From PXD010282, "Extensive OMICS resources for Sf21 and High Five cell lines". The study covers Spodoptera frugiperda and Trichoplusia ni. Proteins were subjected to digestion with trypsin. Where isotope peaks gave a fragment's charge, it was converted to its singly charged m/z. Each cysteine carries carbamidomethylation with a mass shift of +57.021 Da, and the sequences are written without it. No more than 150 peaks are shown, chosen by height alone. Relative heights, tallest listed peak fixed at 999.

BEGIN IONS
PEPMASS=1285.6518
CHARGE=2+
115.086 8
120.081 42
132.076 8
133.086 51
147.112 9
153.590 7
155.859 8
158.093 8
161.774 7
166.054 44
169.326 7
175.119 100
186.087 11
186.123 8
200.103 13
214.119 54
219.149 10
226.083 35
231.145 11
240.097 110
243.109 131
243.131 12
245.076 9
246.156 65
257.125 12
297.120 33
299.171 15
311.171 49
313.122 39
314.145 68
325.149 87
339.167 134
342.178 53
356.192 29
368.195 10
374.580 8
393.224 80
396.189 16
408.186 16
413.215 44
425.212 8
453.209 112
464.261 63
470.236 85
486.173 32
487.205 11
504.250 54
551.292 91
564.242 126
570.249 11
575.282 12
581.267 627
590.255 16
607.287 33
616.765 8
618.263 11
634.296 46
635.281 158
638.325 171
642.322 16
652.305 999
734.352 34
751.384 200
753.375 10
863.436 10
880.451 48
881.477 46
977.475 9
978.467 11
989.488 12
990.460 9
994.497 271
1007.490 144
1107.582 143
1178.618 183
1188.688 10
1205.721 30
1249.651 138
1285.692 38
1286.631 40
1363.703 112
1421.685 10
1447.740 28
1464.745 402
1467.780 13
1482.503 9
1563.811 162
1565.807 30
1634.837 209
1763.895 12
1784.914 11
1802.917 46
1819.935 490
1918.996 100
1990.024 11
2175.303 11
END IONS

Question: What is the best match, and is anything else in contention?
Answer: (pyro)-QQVNQAVGQAVTNAAINELSSAFAR [0.99]

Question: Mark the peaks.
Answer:
y1 175.119
y2 246.156
y3 393.224
y4 464.261
y5 551.292
y6 638.325
y8 880.451
y9 994.497
y10 1107.582
y11 1178.618
y12 1249.651
y13 1363.703
y14 1464.745
y15 1563.811
y16 1634.837
y18 1819.935
y19 1918.996
y20 1990.024
b2 240.097
b3 339.167
b4 453.209
b5 581.267
b6 652.305
b10 1007.490
y1-NH3 158.093
y9-NH3 977.475
y18-NH3 1802.917
b5-NH3 564.242
b6-H2O 634.296
b6-NH3 635.281
b7-NH3 734.352
b10-H2O 989.488
b10-NH3 990.460
a3 311.171
a4 425.212
internal-GQ 186.087
internal-VN-CO 186.123
internal-QA 200.103
internal-VN 214.119
internal-NQ 243.109
internal-GQA 257.125
internal-QAV 299.171
internal-NQA 314.145
internal-QVN 342.178
internal-QAVG 356.192
internal-VNQA 413.215
internal-QVNQ 470.236
imm F 120.081